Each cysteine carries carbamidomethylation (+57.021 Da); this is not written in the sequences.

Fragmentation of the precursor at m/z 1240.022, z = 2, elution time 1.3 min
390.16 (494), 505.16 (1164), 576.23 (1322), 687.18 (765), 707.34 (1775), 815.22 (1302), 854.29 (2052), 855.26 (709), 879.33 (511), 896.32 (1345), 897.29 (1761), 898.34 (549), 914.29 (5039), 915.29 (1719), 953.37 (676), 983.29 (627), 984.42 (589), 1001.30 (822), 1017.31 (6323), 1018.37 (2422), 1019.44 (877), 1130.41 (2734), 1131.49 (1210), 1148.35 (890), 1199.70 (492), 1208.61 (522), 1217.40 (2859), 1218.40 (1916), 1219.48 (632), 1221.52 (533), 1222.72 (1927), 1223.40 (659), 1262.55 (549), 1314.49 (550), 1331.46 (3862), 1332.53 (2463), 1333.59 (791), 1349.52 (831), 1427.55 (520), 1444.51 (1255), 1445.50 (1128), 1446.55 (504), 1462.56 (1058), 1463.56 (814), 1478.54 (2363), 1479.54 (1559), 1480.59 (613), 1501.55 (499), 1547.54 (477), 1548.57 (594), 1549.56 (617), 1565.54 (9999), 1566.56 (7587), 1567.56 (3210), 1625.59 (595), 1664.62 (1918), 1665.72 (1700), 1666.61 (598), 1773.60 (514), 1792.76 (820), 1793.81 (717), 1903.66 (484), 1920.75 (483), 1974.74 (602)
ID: DGQEEQQVSFNSIYM[Oxidation]MADSGAR
How sure: weak
Alternatives: NGEEEQQVSFNSIYM[Oxidation]MADSGAR [very weak]
Precursor neutral mass: 2478.029 Da
Peak labels under the best match: 390.16 y(4) | 505.16 y(5) | 576.23 y(6) | 687.18 b(6) | 707.34 y(7) | 815.22 b(7) | 854.29 y(8) | 855.26 y(8) isotope | 896.32 b(8)-H2O | 897.29 b(8)-NH3 | 898.34 b(8)-NH3 isotope | 914.29 b(8) | 915.29 b(8) isotope | 983.29 b(9)-H2O | 1001.30 b(9) | 1017.31 y(9) | 1018.37 y(9) isotope | 1130.41 y(10) or b(10)-H2O | 1148.35 b(10) | 1217.40 y(11) | 1218.40 y(11) isotope | 1262.55 b(11) | 1314.49 y(12)-NH3 | 1331.46 y(12) | 1332.53 y(12) isotope | 1349.52 b(12) | 1444.51 b(13)-H2O | 1462.56 b(13) | 1463.56 b(13) isotope | 1478.54 y(13) | 1479.54 y(13) isotope | 1547.54 y(14)-H2O | 1548.57 y(14)-NH3 | 1549.56 y(14)-NH3 isotope | 1565.54 y(14) | 1566.56 y(14) isotope | 1625.59 b(14) | 1664.62 y(15) | 1665.72 y(15) isotope | 1792.76 y(16) | 1793.81 y(16) isotope | 1903.66 b(16) | 1920.75 y(17) | 1974.74 b(17)

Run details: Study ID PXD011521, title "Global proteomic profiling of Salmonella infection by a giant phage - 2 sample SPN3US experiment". Protease for the digest: trypsin. The peptides were measured on LTQ Orbitrap Velos. Low-resolution MS/MS; allow 0.5 m/z on fragment masses.